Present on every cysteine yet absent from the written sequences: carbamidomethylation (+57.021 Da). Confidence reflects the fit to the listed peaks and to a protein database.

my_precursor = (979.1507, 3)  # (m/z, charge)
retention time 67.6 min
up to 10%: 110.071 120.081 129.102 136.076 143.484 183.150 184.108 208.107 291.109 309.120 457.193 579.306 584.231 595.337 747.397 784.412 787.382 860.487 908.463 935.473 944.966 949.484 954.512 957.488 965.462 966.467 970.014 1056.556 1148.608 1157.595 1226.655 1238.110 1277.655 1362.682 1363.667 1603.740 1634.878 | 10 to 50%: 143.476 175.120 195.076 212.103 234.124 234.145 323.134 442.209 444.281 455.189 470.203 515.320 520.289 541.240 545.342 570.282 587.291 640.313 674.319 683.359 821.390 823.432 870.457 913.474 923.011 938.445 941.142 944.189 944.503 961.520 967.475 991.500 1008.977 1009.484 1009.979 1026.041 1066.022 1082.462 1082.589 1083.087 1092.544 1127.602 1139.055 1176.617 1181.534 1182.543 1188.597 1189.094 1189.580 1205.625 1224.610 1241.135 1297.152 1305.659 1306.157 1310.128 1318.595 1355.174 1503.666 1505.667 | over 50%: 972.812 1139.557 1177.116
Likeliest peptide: NPNEEGMLEYIEDIVGTNRFVAPISK
Estimated probability: 90%
Theoretical neutral mass: 2934.4433 Da | Intensity explained: 28% | Cleavages seen: 12 of 25
Fragment assignments:
mz,ion
120.081,imm F
129.102,y1-18
136.076,imm Y
184.108,a2
195.076,b2-17
212.103,b2
234.145,y2
309.120,b3-17
444.281,y4
455.189,b4
515.320,y5
584.231,b5
595.337,y11^2
941.142,y25^3
961.520,y17^2
1026.041,y18^2
1082.589,y19^2
1083.087,y19^2+i
1176.617,y21^2
1177.116,y21^2+i
1241.135,y22^2
1297.152,y23-17^2
1305.659,y23^2
1306.157,y23^2+i
1362.682,y24^2
Further peaks fit a co-eluting peptide: QPNFAVFLSDIVVNAHVSGECETMLR (3+, m/z 978.47): y1 175.120, y4 520.289, y9 1082.462, y10 1181.534, y11 1318.595, y13 1503.666

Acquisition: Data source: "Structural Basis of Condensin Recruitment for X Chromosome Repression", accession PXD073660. Sampled organism(s): Caenorhabditis elegans. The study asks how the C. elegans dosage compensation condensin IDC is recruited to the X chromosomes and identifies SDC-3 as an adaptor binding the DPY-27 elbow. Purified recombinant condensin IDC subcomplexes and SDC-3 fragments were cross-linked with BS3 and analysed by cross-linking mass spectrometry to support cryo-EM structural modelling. The sample: treatment: BS3 cross-linking; dose: 0.5 mM BS3; extract: in-gel trypsin digest of cross-linked bands. Proteins were subjected to digestion with trypsin. Spectra from Orbitrap Ascend.